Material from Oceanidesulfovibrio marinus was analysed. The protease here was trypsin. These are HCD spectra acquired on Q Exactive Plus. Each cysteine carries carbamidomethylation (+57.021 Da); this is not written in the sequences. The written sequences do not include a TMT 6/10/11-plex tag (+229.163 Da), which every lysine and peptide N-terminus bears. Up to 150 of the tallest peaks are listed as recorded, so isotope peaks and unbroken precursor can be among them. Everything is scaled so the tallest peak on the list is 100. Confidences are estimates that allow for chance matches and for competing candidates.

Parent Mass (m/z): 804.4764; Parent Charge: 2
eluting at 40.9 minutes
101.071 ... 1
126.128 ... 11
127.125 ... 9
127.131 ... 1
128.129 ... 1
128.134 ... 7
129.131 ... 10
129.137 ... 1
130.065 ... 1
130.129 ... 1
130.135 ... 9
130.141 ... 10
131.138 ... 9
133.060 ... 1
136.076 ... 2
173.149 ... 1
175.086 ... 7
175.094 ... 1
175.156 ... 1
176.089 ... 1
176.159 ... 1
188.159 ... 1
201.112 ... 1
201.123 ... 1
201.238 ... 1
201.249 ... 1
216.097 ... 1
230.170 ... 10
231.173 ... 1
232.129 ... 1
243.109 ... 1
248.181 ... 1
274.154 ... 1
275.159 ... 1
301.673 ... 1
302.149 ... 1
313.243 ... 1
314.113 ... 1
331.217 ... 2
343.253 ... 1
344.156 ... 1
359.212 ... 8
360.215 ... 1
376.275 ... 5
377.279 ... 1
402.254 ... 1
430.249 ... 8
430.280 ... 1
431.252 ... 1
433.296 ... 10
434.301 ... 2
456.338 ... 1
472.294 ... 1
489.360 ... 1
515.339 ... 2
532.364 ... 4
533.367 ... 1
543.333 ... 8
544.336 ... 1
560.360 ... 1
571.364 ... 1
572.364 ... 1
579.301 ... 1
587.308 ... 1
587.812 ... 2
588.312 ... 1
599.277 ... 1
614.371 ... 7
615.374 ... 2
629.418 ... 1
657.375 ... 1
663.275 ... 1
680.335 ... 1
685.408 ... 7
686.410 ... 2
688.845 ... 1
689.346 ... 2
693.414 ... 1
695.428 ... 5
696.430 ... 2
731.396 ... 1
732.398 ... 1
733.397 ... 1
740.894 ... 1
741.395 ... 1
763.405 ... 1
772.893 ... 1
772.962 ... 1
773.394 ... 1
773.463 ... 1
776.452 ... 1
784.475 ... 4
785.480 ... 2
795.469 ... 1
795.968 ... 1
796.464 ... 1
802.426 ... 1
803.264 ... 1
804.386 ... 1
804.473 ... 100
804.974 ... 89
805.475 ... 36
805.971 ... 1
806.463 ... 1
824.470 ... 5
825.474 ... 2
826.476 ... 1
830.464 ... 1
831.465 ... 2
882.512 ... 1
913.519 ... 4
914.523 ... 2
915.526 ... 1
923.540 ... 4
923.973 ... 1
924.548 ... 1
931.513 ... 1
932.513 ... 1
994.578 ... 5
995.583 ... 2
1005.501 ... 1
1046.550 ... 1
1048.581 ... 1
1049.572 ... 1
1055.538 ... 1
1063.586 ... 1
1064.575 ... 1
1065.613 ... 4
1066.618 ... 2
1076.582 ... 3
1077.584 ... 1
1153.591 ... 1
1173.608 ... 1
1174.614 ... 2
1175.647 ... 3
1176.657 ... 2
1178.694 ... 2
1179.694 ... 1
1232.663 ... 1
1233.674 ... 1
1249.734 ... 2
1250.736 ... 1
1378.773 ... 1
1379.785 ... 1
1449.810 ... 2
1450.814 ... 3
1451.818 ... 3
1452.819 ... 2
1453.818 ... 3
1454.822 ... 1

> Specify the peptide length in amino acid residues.
A total of 11 residues.

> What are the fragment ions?
376.275: y1 +K | 433.296: y2 +G | 532.364: y3 +V | 695.428: y4 +Y | 824.470: y5 +E | 923.540: y6 +V | 994.578: y7 +A | 1065.613: y8 +A | 1178.694: y9 +L | 1249.734: y10 +A | 359.212: b1 +E | 430.249: b2 +A | 543.333: b3 +L | 614.371: b4 +A | 685.408: b5 +A | 784.475: b6 +V | 913.519: b7 +E | 1076.582: b8 +Y | 1175.647: b9 +V | 1232.663: b10 +G | 806.463: y5-H2O | 1048.581: y8-NH3 | 331.217: a1 | 402.254: a2 | 515.339: a3 | 795.469: p-H2O++ | 804.473: p++ | 136.076: immonium Y | 230.170: intact tag | 126.128: reporter | 127.125: reporter | 127.131: reporter | 128.129: reporter | 128.134: reporter | 129.131: reporter | 129.137: reporter | 130.129: reporter | 130.135: reporter | 130.141: reporter | 131.138: reporter | 231.173: intact tag iso1 | 360.215: b1 iso1 | 377.279: y1 iso1 | 431.252: b2 iso1 | 434.301: y2 iso1 | 533.367: y3 iso1 | 544.336: b3 iso1 | 615.374: b4 iso1 | 686.410: b5 iso1 | 696.430: y4 iso1 | 785.480: b6 iso1 | 795.968: p-H2O++ iso1 | 796.464: p-H2O++ iso2 | 804.974: p++ iso1 | 805.475: p++ iso2 | 805.971: p++ iso3 | 825.474: y5 iso1 | 826.476: y5 iso2 | 914.523: b7 iso1 | 915.526: b7 iso2 | 924.548: y6 iso1 | 995.583: y7 iso1 | 1066.618: y8 iso1 | 1077.584: b8 iso1 | 1176.657: b9 iso1 | 1179.694: y9 iso1 | 1233.674: b10 iso1 | 1250.736: y10 iso1

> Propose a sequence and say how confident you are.
EALAAVEYVGK (99%)